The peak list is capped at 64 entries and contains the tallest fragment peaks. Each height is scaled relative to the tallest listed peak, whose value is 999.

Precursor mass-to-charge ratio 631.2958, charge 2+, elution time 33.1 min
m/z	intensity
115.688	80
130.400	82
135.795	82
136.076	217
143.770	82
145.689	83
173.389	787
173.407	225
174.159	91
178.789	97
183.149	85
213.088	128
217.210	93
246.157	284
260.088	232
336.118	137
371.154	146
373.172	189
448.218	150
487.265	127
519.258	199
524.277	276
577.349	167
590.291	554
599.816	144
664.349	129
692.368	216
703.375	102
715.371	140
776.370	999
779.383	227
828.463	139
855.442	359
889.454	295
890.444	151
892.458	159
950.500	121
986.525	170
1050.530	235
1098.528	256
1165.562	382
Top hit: YGDAYDFALAR
How sure: very strong, 99%
Modifications: none
Molecular formula: C58H80N14O18
Mass error: -0.4 ppm
Explained intensity: 19%
Measured neutral mass: 1260.577 Da
Residues the ladder does not order: G2-D3, F7-L9, A10-R11
Labelled peaks:
115.688	80	none
130.400	82	none
135.795	82	none
136.076	217	Y immonium
143.770	82	none
145.689	83	none
173.389	787	none
173.407	225	none
174.159	91	none
178.789	97	none
183.149	85	none
213.088	128	none
217.210	93	none
246.157	284	y2
260.088	232	none
336.118	137	b3
371.154	146	none
373.172	189	none
448.218	150	none
487.265	127	none
519.258	199	none
524.277	276	none
577.349	167	y5
590.291	554	none
599.816	144	none
664.349	129	none
692.368	216	y6
703.375	102	none
715.371	140	none
776.370	999	none
779.383	227	none
828.463	139	none
855.442	359	y7
889.454	295	none
890.444	151	none
892.458	159	none
950.500	121	none
986.525	170	none
1050.530	235	none
1098.528	256	y10
1165.562	382	none
Further peaks fit a co-eluting peptide: SGDLLWAASDAR (2+, m/z 631.31): 260.088 b3, 373.172 b4, 448.218 y4, 519.258 y5, 590.291 y6, 776.370 y7, 889.454 y8

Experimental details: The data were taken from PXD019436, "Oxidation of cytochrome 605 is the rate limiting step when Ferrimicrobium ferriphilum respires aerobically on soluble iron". This one is from Ferrimicrobium acidiphilum DSM 19497. Conditions of this sample: run type: fraction series; strain: DSM 19497; material: cells; fraction: basic reverse phase fraction 08. The protease here was trypsin. Fragmentation: HCD; instrument: Orbitrap Fusion.